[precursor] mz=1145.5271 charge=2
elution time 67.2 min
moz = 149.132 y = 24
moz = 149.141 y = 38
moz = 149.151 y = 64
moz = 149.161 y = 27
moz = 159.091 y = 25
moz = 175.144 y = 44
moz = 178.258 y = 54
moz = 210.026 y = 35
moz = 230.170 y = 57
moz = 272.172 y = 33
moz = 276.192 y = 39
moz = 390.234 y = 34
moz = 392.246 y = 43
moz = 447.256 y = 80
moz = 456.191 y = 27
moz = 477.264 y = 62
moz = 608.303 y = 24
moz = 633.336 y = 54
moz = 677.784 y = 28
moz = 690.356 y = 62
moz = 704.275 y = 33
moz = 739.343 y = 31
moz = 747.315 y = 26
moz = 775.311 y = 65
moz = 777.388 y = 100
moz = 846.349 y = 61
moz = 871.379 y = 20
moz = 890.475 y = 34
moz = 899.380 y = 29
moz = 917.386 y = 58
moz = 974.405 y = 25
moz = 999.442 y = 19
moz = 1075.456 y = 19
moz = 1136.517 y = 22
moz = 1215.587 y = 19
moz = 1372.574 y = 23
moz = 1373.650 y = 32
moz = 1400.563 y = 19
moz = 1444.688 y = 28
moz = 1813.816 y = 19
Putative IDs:
  [TMTpro]-GDMMC[Carbamidomethyl]VNQN[Deamidated]GGYLC[Carbamidomethyl]IPR	tentative
  [TMTpro]-GDMMC[Carbamidomethyl]VNQ[Deamidated]NGGYLC[Carbamidomethyl]IPR	doubtful
  [TMTpro]-GDMMC[Carbamidomethyl]VN[Deamidated]QNGGYLC[Carbamidomethyl]IPR	doubtful
Measured neutral mass: 2289.040 Da
Fragment assignments (top candidate):
moz = 149.132 y = 24 id = n/a
moz = 149.141 y = 38 id = n/a
moz = 149.151 y = 64 id = n/a
moz = 149.161 y = 27 id = n/a
moz = 159.091 y = 25 id = n/a
moz = 175.144 y = 44 id = n/a
moz = 178.258 y = 54 id = n/a
moz = 210.026 y = 35 id = n/a
moz = 230.170 y = 57 id = n/a
moz = 272.172 y = 33 id = y2
moz = 276.192 y = 39 id = n/a
moz = 390.234 y = 34 id = n/a
moz = 392.246 y = 43 id = n/a
moz = 447.256 y = 80 id = n/a
moz = 456.191 y = 27 id = n/a
moz = 477.264 y = 62 id = b2
moz = 608.303 y = 24 id = b3
moz = 633.336 y = 54 id = n/a
moz = 677.784 y = 28 id = n/a
moz = 690.356 y = 62 id = n/a
moz = 704.275 y = 33 id = n/a
moz = 739.343 y = 31 id = b4
moz = 747.315 y = 26 id = n/a
moz = 775.311 y = 65 id = n/a
moz = 777.388 y = 100 id = n/a
moz = 846.349 y = 61 id = n/a
moz = 871.379 y = 20 id = a5
moz = 890.475 y = 34 id = n/a
moz = 899.380 y = 29 id = b5
moz = 917.386 y = 58 id = n/a
moz = 974.405 y = 25 id = n/a
moz = 999.442 y = 19 id = n/a
moz = 1075.456 y = 19 id = n/a
moz = 1136.517 y = 22 id = precursor-18^2+
moz = 1215.587 y = 19 id = n/a
moz = 1372.574 y = 23 id = n/a
moz = 1373.650 y = 32 id = n/a
moz = 1400.563 y = 19 id = n/a
moz = 1444.688 y = 28 id = n/a
moz = 1813.816 y = 19 id = n/a

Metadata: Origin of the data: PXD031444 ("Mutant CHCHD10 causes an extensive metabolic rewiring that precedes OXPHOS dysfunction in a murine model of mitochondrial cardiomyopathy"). Source species: Mus musculus. Recorded for this sample: material: heart. For digestion, trypsin was used. These are HCD spectra acquired on Orbitrap Fusion Lumos.